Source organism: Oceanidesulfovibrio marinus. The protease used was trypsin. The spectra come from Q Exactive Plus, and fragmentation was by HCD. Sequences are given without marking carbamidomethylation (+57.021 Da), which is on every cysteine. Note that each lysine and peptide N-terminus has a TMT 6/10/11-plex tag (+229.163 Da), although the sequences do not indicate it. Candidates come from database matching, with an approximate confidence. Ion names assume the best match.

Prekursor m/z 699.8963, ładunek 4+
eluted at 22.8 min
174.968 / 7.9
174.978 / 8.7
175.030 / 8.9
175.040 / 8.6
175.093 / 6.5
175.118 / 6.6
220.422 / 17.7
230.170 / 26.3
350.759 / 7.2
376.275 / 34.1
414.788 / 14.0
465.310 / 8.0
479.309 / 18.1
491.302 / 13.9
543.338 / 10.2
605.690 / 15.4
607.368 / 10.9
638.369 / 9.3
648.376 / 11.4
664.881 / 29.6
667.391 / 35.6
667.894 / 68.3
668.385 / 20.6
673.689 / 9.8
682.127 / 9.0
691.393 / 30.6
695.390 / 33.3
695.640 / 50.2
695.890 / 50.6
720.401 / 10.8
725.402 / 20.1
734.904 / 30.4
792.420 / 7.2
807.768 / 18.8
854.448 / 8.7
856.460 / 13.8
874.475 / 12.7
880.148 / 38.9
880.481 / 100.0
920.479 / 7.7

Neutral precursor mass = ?
2795.556 Da, the result of (m/z minus 1.00728) times 4.

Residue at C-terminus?
Lysine, symbol K.

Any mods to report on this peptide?
No modification to report.

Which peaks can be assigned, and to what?
695.890 (precursor-NH3++++ isotope) | 695.640 (precursor-NH3++++) | 376.275 (y1+) | 695.390 (precursor-H2O++++) | 691.393 (b11+++) | 734.904 (y8++) | 664.881 (b7++) | 230.170 (cleaved tag) | 725.402 (y4+) | 807.768 (b14+++) | 479.309 (b4++) | 605.690 (b9+++) | 414.788 (b3++) | 491.302 (y2+) | 648.376 (b10+++) | 607.368 (b6++) | 720.401 (b12+++) | 543.338 (b5++) | 638.369 (y3+) | 854.448 (y5+) | 920.479 (y11++) | 792.420 (y9++) | 350.759 (b2++)

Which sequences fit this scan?
KLQEQQDKEQESFDK [firm, 99%]